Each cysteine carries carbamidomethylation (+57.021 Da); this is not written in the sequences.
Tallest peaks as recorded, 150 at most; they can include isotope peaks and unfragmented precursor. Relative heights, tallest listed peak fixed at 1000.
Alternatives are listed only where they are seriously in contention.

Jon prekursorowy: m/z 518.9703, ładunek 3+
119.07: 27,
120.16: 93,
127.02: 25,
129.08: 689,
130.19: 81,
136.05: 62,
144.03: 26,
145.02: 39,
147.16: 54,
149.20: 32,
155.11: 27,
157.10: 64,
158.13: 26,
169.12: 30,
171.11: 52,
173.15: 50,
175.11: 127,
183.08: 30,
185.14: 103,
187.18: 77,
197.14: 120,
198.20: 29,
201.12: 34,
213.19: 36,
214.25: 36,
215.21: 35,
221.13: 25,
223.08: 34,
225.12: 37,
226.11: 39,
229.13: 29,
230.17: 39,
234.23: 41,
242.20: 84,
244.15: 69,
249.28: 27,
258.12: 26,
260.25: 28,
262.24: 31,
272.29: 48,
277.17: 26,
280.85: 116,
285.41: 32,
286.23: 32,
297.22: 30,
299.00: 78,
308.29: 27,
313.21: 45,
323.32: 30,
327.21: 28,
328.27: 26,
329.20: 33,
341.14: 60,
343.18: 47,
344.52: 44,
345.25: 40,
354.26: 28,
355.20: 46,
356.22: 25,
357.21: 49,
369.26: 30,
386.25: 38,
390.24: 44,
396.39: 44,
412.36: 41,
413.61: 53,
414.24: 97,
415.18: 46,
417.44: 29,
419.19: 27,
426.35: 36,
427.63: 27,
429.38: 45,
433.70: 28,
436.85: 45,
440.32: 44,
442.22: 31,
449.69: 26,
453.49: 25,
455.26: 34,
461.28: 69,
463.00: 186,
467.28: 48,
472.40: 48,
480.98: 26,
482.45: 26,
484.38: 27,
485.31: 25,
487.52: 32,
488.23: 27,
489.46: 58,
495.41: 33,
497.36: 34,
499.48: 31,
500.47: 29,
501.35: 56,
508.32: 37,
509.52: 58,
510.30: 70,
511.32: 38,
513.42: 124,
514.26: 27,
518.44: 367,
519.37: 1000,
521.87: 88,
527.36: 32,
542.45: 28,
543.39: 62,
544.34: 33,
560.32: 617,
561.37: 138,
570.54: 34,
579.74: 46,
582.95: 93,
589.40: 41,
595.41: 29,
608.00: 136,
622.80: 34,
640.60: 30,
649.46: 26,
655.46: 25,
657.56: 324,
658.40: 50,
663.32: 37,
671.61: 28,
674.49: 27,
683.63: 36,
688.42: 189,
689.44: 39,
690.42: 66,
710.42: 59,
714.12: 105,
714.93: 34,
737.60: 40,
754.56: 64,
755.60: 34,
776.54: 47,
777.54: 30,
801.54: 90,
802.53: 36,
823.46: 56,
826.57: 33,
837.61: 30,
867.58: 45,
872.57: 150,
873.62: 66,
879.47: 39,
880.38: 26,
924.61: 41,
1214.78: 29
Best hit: KIVGDGIAIKPSSNR
ID confidence: very strong
Other possibilities: n/a
PTMs: none
Calculated monoisotopic mass: 1553.8889 Da
Precursor mass error: +0.1 ppm
Backbone bonds with an ion: 9 of 14
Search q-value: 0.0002
Protein match: PTS system glucose-specific EIIA component (crr, Q9WXI7)
Measured neutral mass: 1553.889 Da
Order not shown by the fragments: G4-D5, G6-I7, P11-N14
Matched peaks: 175.11 (y1); 560.32 (y5); 280.85 (y5++); 688.42 (y6); 801.54 (y7); 872.57 (y8); 521.87 (y10++); 1214.78 (y12); 608.00 (y12++); 657.56 (y13++); 714.12 (y14++); 242.20 (b2); 754.56 (b8); 867.58 (b9); 461.28 (b14+++); 157.10 (y1-H2O); 489.46 (b10-H2O++); 214.25 (a2); 561.37 (y5 M+1); 689.44 (y6 M+1); 755.60 (b8 M+1); 802.53 (y7 M+1); 873.62 (y8 M+1)

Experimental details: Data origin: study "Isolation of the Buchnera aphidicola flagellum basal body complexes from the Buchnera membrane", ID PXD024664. The material is from Buchnera aphidicola str. APS (Acyrthosiphon pisum). Experimental condition: strain: APS (symbiont of Acyrthosiphon pisum); material: Buchnera cells isolated from pea aphids; host: Acyrthosiphon pisum line LSR1, 4th instar. Digestion of the proteins employed trypsin. The instrument used was Orbitrap Fusion. MS2 resolution: low (0.5 m/z tolerance).